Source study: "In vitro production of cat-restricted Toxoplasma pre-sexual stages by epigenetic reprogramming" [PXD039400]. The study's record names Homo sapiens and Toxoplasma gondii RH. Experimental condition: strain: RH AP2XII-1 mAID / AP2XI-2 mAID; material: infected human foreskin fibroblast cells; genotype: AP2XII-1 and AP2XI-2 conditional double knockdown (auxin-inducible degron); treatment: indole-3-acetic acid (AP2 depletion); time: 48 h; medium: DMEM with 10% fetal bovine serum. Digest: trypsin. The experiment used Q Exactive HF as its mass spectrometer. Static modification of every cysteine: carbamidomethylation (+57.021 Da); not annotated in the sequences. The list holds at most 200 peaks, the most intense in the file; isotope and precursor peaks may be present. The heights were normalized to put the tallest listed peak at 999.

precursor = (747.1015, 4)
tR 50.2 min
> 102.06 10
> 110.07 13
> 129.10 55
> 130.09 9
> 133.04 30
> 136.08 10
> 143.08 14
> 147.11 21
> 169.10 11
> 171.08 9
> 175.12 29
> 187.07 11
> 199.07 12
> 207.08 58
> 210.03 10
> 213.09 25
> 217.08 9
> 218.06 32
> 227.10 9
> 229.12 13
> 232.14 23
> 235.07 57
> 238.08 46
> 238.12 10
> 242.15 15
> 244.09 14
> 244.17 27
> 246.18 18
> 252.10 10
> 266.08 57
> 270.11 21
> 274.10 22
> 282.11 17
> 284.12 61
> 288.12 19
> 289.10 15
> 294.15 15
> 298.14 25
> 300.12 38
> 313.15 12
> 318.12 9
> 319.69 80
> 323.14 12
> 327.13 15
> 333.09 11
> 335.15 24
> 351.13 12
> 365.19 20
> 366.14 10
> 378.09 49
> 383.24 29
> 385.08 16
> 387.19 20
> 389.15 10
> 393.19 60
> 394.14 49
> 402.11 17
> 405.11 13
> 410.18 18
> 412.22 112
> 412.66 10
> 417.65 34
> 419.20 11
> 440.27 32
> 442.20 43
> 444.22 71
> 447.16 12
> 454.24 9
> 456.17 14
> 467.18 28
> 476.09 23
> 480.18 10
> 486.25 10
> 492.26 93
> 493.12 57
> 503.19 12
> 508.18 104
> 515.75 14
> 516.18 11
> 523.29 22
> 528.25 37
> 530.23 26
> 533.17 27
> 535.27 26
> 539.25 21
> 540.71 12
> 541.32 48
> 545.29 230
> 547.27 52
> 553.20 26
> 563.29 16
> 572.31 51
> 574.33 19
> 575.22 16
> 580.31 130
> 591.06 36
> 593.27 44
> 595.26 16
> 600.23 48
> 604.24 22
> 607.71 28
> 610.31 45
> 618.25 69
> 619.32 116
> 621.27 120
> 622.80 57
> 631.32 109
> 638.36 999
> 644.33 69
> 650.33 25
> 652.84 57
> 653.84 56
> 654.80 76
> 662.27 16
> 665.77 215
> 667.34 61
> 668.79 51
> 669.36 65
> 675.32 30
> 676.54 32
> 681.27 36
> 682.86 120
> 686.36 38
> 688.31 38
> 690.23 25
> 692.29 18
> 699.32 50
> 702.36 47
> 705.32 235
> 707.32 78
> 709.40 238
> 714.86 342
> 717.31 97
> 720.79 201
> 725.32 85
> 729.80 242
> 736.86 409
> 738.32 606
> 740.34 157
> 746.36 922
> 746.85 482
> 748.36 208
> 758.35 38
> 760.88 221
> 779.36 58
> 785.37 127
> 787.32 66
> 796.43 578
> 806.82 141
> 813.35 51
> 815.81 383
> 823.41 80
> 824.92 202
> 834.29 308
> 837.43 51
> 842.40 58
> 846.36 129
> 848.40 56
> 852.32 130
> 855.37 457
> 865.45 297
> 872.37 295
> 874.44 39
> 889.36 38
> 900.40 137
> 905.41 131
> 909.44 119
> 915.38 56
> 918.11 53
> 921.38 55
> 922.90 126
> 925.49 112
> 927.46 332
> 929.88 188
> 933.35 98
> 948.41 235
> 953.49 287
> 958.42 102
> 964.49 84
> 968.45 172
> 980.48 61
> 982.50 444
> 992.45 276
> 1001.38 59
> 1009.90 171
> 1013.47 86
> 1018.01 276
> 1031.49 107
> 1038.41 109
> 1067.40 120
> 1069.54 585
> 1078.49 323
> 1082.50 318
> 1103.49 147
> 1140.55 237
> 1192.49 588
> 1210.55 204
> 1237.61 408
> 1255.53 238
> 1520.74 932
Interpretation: M[+15.9949]SPDSSSGSVESAVKPGEPASGESAPTGHVK
Probability: 90%
Also possible: none close
Elemental formula: C122H197N35O50S | Precursor mass error: +3.3 ppm | Share of listed intensity explained: 34% | Cleavages seen: 19 of 30 | Protein: Uncharacterized protein (BN1205_069700, B9Q3H1) | Organism: Toxoplasma gondii | Measured neutral mass: 2984.377 Da | Order taken from the database: M1-S2, P3-D4, S5-S9, S12-V14, P16-E18, P19-A20
What each peak is: 102.06 -> imm(E), 110.07 -> imm(H), 129.10 -> y1-H2O, 130.09 -> y1-NH3, 147.11 -> y1, 171.08 -> b2-CH4SO, 207.08 -> a2, 235.07 -> b2, 246.18 -> y2, 270.11 -> internal ESA-H2O, 274.10 -> internal SGE, 282.11 -> internal SPD-H2O, 284.12 -> internal PGE, 288.12 -> internal ESA, 298.14 -> internal EPA, 300.12 -> internal SPD, 313.15 -> internal PASG, 319.69 -> y6(2+), 383.24 -> y3, 387.19 -> internal VESA, 393.19 -> internal PTGH, 412.22 -> internal KPGE, 440.27 -> y4, 442.20 -> internal PASGE, 447.16 -> b4, 454.24 -> y9-H2O(2+), 492.26 -> internal PTGHV, 516.18 -> b5-H2O, 535.27 -> y11(2+), 539.25 -> internal PGEPAS, 541.32 -> y5, 610.31 -> y13-H2O(2+), 619.32 -> y13(2+), 638.36 -> y6, 675.32 -> y14-NH3(2+), 690.23 -> b7-H2O, 709.40 -> y7, 760.88 -> y16(2+), 796.43 -> y8, 824.92 -> y17(2+), 834.29 -> b9-H2O, 852.32 -> b9, 865.45 -> y18-H2O(2+), 925.49 -> y9, 933.35 -> b10-H2O, 953.49 -> y20(2+), 964.49 -> y10-H2O, 982.50 -> y10, 1018.01 -> y21(2+), 1069.54 -> y11, 1237.61 -> y13, 1520.74 -> y16
Probably co-isolated: CGCDLGDQHDENECPICR (3+, m/z 745.62): 175.12 -> y1, 218.06 -> b2, 335.15 -> y2, 378.09 -> b3, 493.12 -> b4, 545.29 -> y4, 705.32 -> y5, 948.41 -> y7